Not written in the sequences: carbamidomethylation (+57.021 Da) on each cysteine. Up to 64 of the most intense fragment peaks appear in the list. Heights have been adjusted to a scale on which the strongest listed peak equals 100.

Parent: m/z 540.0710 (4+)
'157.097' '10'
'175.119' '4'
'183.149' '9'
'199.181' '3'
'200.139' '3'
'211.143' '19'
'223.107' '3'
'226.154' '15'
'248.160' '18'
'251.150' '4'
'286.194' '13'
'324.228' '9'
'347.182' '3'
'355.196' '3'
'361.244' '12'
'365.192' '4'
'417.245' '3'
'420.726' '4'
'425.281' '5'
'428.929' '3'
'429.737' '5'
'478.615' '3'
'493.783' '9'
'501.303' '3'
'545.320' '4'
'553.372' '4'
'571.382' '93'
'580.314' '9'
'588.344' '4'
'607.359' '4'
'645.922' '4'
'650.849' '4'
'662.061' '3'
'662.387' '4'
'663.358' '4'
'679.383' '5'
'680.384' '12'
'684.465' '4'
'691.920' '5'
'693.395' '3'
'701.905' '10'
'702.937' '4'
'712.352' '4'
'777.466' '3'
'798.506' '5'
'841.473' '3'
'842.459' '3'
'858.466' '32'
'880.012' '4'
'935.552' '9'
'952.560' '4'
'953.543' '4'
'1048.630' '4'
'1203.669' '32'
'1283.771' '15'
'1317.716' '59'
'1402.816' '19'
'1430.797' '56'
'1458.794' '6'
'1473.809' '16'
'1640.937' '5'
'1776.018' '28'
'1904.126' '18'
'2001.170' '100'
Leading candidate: YSLLQGLVALLKPTKDEIR, probability 90%
Mods: none
Formula: C99H169N25O28
Theoretical neutral mass: 2156.2569 Da
Matched intensity: 10%
Bond coverage: 6 of 18
Protein's organism: Nematostella vectensis
Measured neutral mass: 2156.255 Da
Marked peaks:
858.47: y7
1283.77: y11
493.78: y8^2
691.92: y12^2
429.74: y7^2
175.12: y1
417.25: y3
223.11: a2

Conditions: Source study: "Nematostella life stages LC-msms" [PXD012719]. Source organism: Nematostella vectensis. Proteolytic enzyme: trypsin. Analysis was carried out on Q Exactive. Processing: isotope clusters collapsed and converted to charge 1; other peaks left as measured.